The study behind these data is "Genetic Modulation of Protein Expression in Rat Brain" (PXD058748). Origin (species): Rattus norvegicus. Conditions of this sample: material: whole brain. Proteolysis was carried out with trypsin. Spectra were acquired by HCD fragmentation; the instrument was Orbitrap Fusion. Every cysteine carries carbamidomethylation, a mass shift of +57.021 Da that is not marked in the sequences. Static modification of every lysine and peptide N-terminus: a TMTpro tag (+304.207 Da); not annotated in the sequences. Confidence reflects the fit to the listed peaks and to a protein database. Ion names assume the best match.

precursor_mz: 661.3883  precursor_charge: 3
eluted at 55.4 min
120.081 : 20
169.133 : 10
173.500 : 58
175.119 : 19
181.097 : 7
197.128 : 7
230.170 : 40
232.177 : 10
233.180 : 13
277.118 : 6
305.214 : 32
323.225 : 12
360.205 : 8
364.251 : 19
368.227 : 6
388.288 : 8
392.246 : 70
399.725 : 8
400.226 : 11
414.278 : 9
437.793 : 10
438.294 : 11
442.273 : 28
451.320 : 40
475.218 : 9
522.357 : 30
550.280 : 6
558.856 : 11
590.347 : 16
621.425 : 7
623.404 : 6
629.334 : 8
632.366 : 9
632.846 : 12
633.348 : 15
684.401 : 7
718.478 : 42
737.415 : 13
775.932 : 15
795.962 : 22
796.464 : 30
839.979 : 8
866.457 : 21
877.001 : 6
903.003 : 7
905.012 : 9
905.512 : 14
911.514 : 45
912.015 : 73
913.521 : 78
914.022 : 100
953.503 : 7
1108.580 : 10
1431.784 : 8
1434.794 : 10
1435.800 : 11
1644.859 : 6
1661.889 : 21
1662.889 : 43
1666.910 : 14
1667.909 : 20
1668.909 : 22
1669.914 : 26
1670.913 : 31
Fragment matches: 451.32 is y1 +K, 522.36 is y2 +A, 621.43 is y3 +V, 718.48 is y4 +P, 437.79 is y5++ +R, 558.86 is y7++ +LE, 795.96 is y11++, 392.25 is b1 +S, 590.35 is b3 +PT, 737.42 is b4 +F, 866.46 is b5 +E, 1108.58 is b7 +LE, 632.85 is b8++ +R, 364.25 is a1, 475.22 is int(PTFE), 120.08 is imm(F), 305.21 is tag ion, 438.29 is y5++ isotope, 633.35 is b8++ isotope, 796.46 is y11++ isotope
Interpretation: SPTFELERPVAK (prob. 99%)
Modifications: only the fixed ones | Theoretical neutral mass: 1981.1494 Da | Share of listed intensity explained: 34% | Backbone bonds with an ion: 9 of 11 | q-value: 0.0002 | From protein: Secernin 3 (Scrn3, A0A0G2K189) | Neutral mass: 1981.143 Da | Order not fixed by the main ion series: P2-T3, L6-E7